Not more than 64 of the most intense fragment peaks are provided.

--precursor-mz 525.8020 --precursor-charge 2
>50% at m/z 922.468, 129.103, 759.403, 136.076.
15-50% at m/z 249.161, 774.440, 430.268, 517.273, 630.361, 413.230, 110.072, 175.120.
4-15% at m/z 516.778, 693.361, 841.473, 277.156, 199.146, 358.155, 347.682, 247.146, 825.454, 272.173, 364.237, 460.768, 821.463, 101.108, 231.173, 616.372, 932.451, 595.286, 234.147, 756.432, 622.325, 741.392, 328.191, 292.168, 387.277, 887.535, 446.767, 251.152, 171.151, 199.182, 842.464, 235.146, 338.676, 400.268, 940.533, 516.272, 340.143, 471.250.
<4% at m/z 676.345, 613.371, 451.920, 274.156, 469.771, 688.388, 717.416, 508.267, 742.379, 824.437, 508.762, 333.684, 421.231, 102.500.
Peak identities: 234.15 = y2 +SK; 430.27 = y4 +PV; 616.37 = y6 +SV; 717.42 = y7 +T; 774.44 = y8 +G; 887.54 = y9 +L; 277.16 = b2 +YL; 129.10 = y1-18; 756.43 = y8-18; 249.16 = a2; 101.11 = immonium K; 136.08 = immonium Y
Ranking:
  YLGTSVPVSK, 99%
Modified residues: none
Monoisotopic mass: 1049.5757 Da
Error: +13.1 ppm
Matched intensity: 37%
Bond coverage: 6 of 9
Protein: Cobalamin B12-binding domain protein (DEACI_0850, A0A8S0W202)
Protein positions: 650-659
Order not fixed by the main ion series: S5-V6, P7-V8, S9-K10
Probable second peptide in the scan: GYHLYVGGNGGVKPR, 3+, precursor 525.28. Ions: 175.12 = y1; 272.17 = y2; 358.16 = b3; 400.27 = y3; 841.47 = y9; 940.53 = y10

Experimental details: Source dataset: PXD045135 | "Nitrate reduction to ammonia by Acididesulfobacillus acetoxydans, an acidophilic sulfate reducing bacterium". The sample analysed here came from Acididesulfobacillus acetoxydans. Sample conditions: strain: DSM 29876; material: cells; medium: anoxic basal medium with glycerol and yeast extract; time: mid-exponential phase; treatment: nitrate as electron acceptor (20 mM nitrate). The enzyme used for digestion was trypsin. MS/MS on Orbitrap Exploris 480, fragmentation by HCD.